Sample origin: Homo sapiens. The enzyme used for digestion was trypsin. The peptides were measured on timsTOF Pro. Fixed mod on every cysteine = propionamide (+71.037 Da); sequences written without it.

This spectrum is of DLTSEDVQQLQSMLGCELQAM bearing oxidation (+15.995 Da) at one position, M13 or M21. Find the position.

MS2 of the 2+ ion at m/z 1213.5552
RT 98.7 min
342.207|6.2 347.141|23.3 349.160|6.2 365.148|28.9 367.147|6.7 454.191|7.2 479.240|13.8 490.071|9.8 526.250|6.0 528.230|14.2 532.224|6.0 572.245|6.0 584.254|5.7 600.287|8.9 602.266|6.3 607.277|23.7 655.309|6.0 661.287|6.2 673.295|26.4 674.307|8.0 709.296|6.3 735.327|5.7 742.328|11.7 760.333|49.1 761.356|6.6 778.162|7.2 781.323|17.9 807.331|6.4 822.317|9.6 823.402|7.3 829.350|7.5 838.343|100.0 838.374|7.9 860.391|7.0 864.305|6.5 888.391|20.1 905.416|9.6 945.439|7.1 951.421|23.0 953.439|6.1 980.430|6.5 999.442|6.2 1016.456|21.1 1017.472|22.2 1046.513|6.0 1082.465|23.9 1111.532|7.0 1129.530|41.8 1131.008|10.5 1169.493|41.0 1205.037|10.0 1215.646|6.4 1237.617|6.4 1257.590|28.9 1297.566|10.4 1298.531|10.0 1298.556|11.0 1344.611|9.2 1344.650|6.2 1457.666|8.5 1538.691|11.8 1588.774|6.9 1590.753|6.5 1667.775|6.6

M21 bears the modification, and the peptide is DLTSEDVQQLQSMLGCELQAM[Oxidation]. M21 fits y3 at 365.148, y5 at 607.277 and y7 at 838.343; the alternative, M13, fails to.

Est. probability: 99%
Peak identities: y3 = 365.148; b5-H2O = 528.230; y5 = 607.277; b7-H2O = 742.328; b7 = 760.333; y6 = 781.323; y7 = 838.343; a8 = 860.391; b8 = 888.391; y8 = 951.421; b9-NH3 = 999.442; b9 = 1016.456; y9 = 1082.465; b10-H2O = 1111.532; b10 = 1129.530; y10 = 1169.493; p-NH3++ = 1205.037; b11 = 1257.590; y11 = 1297.566; b12 = 1344.611; b13-H2O = 1457.666; y13 = 1538.691; b14 = 1588.774